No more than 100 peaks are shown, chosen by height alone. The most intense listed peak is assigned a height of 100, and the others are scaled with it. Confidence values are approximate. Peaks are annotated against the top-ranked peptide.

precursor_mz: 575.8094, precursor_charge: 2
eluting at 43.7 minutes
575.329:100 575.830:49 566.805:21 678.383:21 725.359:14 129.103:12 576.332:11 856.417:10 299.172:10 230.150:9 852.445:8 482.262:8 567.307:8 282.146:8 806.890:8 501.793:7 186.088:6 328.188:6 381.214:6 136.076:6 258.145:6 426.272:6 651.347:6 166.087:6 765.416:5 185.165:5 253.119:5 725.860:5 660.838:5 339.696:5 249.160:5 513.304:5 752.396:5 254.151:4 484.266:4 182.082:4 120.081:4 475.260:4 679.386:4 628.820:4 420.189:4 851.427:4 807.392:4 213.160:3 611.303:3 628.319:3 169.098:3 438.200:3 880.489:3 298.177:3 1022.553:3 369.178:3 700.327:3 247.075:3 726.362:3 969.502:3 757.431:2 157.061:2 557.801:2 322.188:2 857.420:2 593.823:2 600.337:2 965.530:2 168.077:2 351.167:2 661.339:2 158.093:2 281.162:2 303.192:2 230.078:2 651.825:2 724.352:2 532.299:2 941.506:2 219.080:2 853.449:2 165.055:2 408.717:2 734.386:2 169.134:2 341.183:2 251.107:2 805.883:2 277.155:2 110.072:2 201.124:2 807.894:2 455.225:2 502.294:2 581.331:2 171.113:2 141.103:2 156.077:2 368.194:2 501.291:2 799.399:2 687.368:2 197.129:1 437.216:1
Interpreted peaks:
y1+ 166.087
y2+ 253.119
y3+ 381.214
y4+ 482.262
y5+ 581.331
y6+ 678.383
y6++ 339.696
y7+ 765.416
y8+ 852.445
y9+ 965.530
y10+ 1022.553
b2+ 186.088
b3+ 299.172
b2-H2O+ 168.077
b3-H2O+ 281.162
b3-NH3+ 282.146
b4-H2O+ 368.194
b4-NH3+ 369.178
b5-H2O+ 455.225
b7-H2O+ 651.347
b8-H2O+ 752.396
b9-H2O+ 880.489
b10-H2O++ 484.266
a2+ 158.093
p-H2O++ 566.805
int PV-CO 169.134
int GL 171.113
int PV 197.129
int LS 201.124
int TK 230.150
int GLS 258.145
int PVT 298.177
int PVTK 426.272
int PVTKS 513.304
F immonium 120.081
p-H2O++ M+1 567.307
y6+ M+1 679.386
y8+ M+1 853.449
Candidate peptides:
#1 QGLSSPVTKSF (0.99)
Modified residues: none; Monoisotopic mass: 1149.6030 Da; Precursor neutral mass: 1149.604 Da

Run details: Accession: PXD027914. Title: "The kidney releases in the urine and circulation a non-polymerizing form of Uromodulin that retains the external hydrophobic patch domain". Species: Homo sapiens. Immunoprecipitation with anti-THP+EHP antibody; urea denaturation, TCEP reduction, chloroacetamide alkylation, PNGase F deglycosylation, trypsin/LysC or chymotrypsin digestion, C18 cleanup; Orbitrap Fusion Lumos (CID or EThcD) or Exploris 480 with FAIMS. Digestion: chymotrypsin. Peptides were fragmented with HCD.